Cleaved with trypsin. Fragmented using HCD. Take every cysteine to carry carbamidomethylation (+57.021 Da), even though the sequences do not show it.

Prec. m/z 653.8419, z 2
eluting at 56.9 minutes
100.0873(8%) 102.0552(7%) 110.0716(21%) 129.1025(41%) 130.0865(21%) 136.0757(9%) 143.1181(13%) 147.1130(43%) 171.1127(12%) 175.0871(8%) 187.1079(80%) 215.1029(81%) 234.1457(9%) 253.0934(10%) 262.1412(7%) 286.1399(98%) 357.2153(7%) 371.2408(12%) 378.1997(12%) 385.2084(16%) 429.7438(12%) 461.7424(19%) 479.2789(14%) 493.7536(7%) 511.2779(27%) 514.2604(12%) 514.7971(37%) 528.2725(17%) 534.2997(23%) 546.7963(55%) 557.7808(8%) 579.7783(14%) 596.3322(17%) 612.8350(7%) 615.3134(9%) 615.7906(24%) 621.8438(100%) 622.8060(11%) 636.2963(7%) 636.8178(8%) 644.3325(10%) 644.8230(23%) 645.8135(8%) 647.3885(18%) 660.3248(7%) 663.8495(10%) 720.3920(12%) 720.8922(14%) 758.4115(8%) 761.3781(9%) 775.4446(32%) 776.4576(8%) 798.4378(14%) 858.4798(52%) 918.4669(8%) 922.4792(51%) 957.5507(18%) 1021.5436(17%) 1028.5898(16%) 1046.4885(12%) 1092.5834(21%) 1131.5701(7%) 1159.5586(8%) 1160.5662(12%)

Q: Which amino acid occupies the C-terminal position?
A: Lysine, symbol K.

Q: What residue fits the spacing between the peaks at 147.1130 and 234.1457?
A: A gap of 87.0327 fits serine (S), residue mass 87.0320.

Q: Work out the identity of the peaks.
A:
129.1025 y1-H2O
130.0865 y1-NH3
143.1181 internal VA-CO
147.1130 y1
171.1127 internal VA
187.1079 a2
215.1029 b2
234.1457 y2
286.1399 b3
357.2153 a4
378.1997 y4
385.2084 b4
429.7438 y8-CH4SO++
461.7424 y8++
479.2789 y9-CH4SO++
511.2779 y9++
514.7971 y10-CH4SO++
528.2725 b10-H2O++
534.2997 y5
546.7963 y10++
596.3322 y11++
621.8438 parent-CH4SO++
647.3885 y6
758.4115 y7-NH3
775.4446 y7
858.4798 y8-CH4SO
922.4792 y8
957.5507 y9-CH4SO
1021.5436 y9
1028.5898 y10-CH4SO
1092.5834 y10
1160.5662 b11

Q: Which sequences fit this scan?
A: DVAVM[Oxidation]QLRSGSK
Match probability: 99%

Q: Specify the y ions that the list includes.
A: y1, y2, y4, y5, y6, y7, y8, y9, y10 and y11.